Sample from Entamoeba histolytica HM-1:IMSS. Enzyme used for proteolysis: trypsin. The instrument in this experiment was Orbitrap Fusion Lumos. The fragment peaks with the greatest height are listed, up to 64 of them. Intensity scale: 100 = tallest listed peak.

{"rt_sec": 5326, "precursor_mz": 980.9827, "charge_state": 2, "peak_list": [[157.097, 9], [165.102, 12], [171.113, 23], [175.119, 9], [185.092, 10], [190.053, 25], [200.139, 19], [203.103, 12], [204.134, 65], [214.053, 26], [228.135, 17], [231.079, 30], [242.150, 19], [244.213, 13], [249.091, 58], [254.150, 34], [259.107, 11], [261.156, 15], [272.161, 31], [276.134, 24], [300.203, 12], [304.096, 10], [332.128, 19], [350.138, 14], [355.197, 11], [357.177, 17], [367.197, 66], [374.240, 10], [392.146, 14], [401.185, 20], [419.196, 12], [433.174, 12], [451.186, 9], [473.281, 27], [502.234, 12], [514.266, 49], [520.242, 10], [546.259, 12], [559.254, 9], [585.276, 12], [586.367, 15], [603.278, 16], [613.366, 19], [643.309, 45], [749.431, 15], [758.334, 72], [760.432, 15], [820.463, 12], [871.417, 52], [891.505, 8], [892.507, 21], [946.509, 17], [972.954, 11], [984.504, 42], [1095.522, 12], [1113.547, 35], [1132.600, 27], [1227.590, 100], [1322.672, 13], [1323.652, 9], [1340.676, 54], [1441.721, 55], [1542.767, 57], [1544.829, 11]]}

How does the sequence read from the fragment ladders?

In neutral form, the 2+ precursor at m/z 980.9827 has a mass of 1959.951 Da.

The y series is read from the C-terminus and starts from water plus a proton (19.018):
y2 204.134: +185.116 = tentatively G + K, order unknown
y3 367.197: +163.063 = Y
y4 514.266: +147.069 = F
y5 643.309: +129.043 = E
y6 758.334: +115.025 = D
y7 871.417: +113.083 = L/I
y8 984.504: +113.087 = L/I
y9 1113.547: +129.043 = E
y10 1227.590: +114.043 = N
y11 1340.676: +113.086 = L/I
y12 1441.721: +101.045 = T
y13 1542.767: +101.046 = T
From the end of the y ladder to the whole peptide (MH+): 418.19 = unidentified residues

b series read N-terminus first; origin at a proton (1.007):
b2 171.113: +170.106 = tentatively A + V, or G + L/I, order unknown
b3 272.161: +101.048 = T
b4 419.196: +147.035 = M(+15.99)
b5 520.242: +101.046 = T

What the steps support is [170.106]TM[Oxidation]TTLNELLDEFY[185.116]; they leave the rest open. L is written for L/I.

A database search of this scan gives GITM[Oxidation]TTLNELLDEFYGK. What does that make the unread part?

170.106 Da is GI, whose residues add up to 170.106.
185.116 Da is GK, whose residues add up to 185.116.
Its calculated mass is 1959.950 Da, and the precursor gives 1959.951.

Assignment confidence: confident, 99%
Peak identities: 1227.590 is y10+; 758.334 is y6+; 367.197 is y3+; 204.134 is y2+; 249.091 is int. TM[Oxidation]; 1542.767 is y13+; 1441.721 is y12+; 1340.676 is y11+; 871.417 is y7+; 514.266 is y4+; 643.309 is y5+; 984.504 is y8+; 1113.547 is y9+; 254.150 is b3-H2O+; 272.161 is b3+; 231.079 is int. TM[Oxidation]-H2O; 171.113 is b2+; 401.185 is b4-H2O+; 332.128 is int. TM[Oxidation]T-H2O; 200.139 is int. LN-CO; 357.177 is int. LNE; 228.135 is int. LN; 603.278 is b6-H2O+; 350.138 is int. TM[Oxidation]T; 392.146 is int. DEF; 1322.672 is y11-H2O+; 502.234 is b5-H2O+; 419.196 is b4+; 203.103 is int. TT; 355.197 is b4-CH4SO+; 185.092 is int. TT-H2O; 520.242 is b5+; 451.186 is int. TM[Oxidation]TT; 1323.652 is y11-NH3+